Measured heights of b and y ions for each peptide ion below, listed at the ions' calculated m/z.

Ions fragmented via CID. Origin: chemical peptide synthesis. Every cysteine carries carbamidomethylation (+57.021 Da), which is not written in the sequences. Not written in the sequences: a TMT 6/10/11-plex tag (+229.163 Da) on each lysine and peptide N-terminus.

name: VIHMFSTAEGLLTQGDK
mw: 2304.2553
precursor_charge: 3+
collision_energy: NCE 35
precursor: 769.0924
peak_mz: [329.239, 355.715, 376.276, 389.219, 429.249, 442.323, 472.765, 491.303, 502.303, 530.814, 548.324, 558.807, 579.382, 623.329, 651.839, 676.383, 708.381, 710.422, 724.893, 777.430, 815.447, 857.490, 879.477, 890.514, 907.987, 965.501, 1003.599, 1060.620, 1116.607, 1189.663, 1245.650, 1415.755]
height: [1, 2, 15, 2, 2, 1, 2, 9, 2, 2, 46, 4, 2, 20, 51, 25, 100, 3, 1, 29, 28, 3, 45, 15, 22, 16, 2, 5, 2, 2, 2, 2]
ann: ["b1", "b4 2+", "y1", "y5 2+", "b5 2+", "b2", "b6 2+", "y2", "y7 2+", "y8 2+", "y3", "b8 2+", "b3", "b9 2+", "b10 2+", "y4", "b11 2+", "b4", "y12 2+", "y5", "b13 2+", "b5", "b14 2+", "y6", "b15 2+", "b16 2+", "y7", "y8", "b8", "y9", "b9", "b11"]

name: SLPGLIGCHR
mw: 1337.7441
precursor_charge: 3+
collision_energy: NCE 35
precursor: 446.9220
peak_mz: [175.119, 236.608, 265.119, 312.178, 317.202, 321.661, 378.203, 406.713, 430.286, 455.240, 472.209, 511.782, 529.230, 582.823, 584.361, 642.314, 697.445, 755.398, 810.529, 812.420]
height: [5, 2, 12, 6, 1, 42, 5, 1, 10, 2, 16, 2, 100, 3, 46, 25, 72, 1, 4, 2]
ann: ["y1", "y3 2+", "y4 2+", "y2", "b1", "y5 2+", "y6 2+", "y7 2+", "b2", "y8 2+", "y3", "y9 2+", "y4", "b9 2+", "b4", "y5", "b5", "y6", "b6", "y7"]

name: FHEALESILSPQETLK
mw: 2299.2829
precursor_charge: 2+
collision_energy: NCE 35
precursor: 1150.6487
peak_mz: [376.276, 377.239, 489.360, 514.298, 572.842, 590.407, 643.340, 714.377, 719.450, 827.461, 829.482, 847.509, 906.472, 944.561, 956.504, 962.533, 1031.593, 1043.536, 1156.620, 1257.762, 1269.704, 1344.794, 1356.736, 1473.836, 1581.847, 1586.920, 1657.957, 1710.890, 1787.000, 1924.059, 1925.022]
height: [10, 9, 7, 12, 1, 14, 20, 25, 8, 25, 1, 13, 2, 100, 47, 6, 67, 16, 9, 14, 46, 28, 21, 19, 2, 11, 12, 4, 6, 4, 6]
ann: ["y1", "b1", "y2", "b2", "y8 2+", "y3", "b3", "b4", "y4", "b5", "y13 2+", "y5", "b14 2+", "y6", "b6", "y15 2+", "y7", "b7", "b8", "y9", "b9", "y10", "b10", "y11", "b12", "y12", "y13", "b13", "y14", "y15", "b15"]

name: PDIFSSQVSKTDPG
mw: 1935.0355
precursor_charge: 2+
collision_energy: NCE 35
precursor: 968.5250
peak_mz: [442.250, 555.334, 702.402, 774.445, 824.969, 833.457, 882.483, 931.009, 932.525, 1103.593, 1494.800]
height: [4, 2, 1, 3, 4, 2, 100, 2, 2, 1, 1]
ann: ["b2", "b3", "b4", "b10 2+", "b11 2+", "y6", "b12 2+", "b13 2+", "y7", "b8", "y12"]

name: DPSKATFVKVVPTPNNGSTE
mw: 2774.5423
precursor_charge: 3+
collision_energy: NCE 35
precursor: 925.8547
peak_mz: [345.197, 507.205, 529.282, 603.350, 621.247, 652.884, 718.300, 736.401, 785.936, 819.348, 831.513, 859.470, 881.048, 886.540, 916.401, 930.582, 957.577, 979.108, 1015.469, 1029.632, 1058.625, 1114.537, 1135.180, 1192.201, 1205.693, 1216.183, 1220.712, 1264.228, 1304.761, 1471.795]
height: [7, 2, 2, 4, 10, 3, 36, 2, 1, 3, 43, 1, 100, 2, 12, 59, 3, 3, 13, 62, 1, 3, 5, 2, 2, 25, 3, 6, 3, 1]
ann: ["b1", "y5", "b3", "b7 2+", "y6", "b8 2+", "y7", "y12 2+", "y13 2+", "y8", "b9 2+", "y14 2+", "b10 2+", "b4", "y9", "b11 2+", "b5", "b12 2+", "y10", "b13 2+", "b6", "y11", "b15 2+", "b16 2+", "b7", "y19 2+", "b17 2+", "b18 2+", "b8", "y12"]

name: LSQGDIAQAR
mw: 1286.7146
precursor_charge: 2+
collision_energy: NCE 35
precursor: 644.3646
peak_mz: [343.254, 374.215, 430.286, 445.252, 558.345, 615.366, 673.363, 730.393, 843.477, 858.443, 914.514, 945.475, 1042.573, 1113.610]
height: [11, 1, 5, 4, 92, 2, 1, 100, 13, 5, 11, 30, 9, 9]
ann: ["b1", "y3", "b2", "y4", "b3", "b4", "y6", "b5", "b6", "y8", "b7", "y9", "b8", "b9"]